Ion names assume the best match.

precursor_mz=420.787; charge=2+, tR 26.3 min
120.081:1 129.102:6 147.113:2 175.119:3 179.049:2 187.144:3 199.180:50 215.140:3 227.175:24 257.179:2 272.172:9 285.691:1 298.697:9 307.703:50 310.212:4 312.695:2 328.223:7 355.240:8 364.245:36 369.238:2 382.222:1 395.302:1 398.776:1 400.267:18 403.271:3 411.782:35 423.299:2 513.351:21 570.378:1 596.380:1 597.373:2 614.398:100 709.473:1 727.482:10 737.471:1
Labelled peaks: {"175.119": "y_1", "272.172": "y_2", "400.267": "y_3", "513.351": "y_4", "257.179": "y_4^2", "614.398": "y_5", "307.703": "y_5^2", "727.482": "y_6", "364.245": "y_6^2", "227.175": "b_2", "328.223": "b_3", "597.373": "y_5-17", "298.697": "y_5-18^2", "709.473": "y_6-18", "355.240": "y_6-18^2", "310.212": "b_3-18", "423.299": "b_4-18", "199.180": "a_2", "411.782": "p-18^2", "187.144": "LT-28 internal", "215.140": "LT internal"}
Assignment: LLTLKPR
ID confidence: 99%
Lower-ranked matches: n/a
Modified residues: none | Calculated mass: 839.5593 Da | Share of listed intensity explained: 94% | Bond coverage: 6 of 6 | Measured neutral mass: 839.559 Da

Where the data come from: Conditions of this sample: run type: standard. The data were collected using HCD fragmentation. The sample consists of synthetic peptides.